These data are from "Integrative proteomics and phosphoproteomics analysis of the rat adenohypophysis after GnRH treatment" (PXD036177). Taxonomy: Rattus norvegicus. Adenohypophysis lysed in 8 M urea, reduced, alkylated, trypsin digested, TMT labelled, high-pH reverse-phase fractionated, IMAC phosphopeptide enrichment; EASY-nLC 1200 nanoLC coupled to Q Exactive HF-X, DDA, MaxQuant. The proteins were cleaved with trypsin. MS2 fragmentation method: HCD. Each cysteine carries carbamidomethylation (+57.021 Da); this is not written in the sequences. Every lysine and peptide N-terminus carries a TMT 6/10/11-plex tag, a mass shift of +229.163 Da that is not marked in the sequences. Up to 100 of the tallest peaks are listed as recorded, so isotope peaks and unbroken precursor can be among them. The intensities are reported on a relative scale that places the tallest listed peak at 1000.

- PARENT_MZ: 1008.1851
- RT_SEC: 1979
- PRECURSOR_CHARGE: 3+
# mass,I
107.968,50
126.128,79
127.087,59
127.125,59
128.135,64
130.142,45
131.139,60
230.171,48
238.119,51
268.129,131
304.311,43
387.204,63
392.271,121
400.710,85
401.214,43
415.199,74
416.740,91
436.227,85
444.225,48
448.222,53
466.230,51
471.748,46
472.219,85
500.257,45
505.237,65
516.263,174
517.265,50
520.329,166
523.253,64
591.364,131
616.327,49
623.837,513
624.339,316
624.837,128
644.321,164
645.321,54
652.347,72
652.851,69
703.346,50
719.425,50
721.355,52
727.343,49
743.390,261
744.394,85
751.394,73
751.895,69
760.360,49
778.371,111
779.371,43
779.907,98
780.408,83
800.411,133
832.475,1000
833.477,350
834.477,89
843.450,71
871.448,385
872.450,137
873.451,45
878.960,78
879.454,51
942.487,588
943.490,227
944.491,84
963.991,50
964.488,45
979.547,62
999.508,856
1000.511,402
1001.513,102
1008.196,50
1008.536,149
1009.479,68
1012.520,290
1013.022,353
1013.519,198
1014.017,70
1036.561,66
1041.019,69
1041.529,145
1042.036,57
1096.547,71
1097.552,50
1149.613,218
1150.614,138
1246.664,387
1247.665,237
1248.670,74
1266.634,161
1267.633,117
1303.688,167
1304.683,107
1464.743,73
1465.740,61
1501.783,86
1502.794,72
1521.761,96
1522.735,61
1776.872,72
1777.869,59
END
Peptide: none found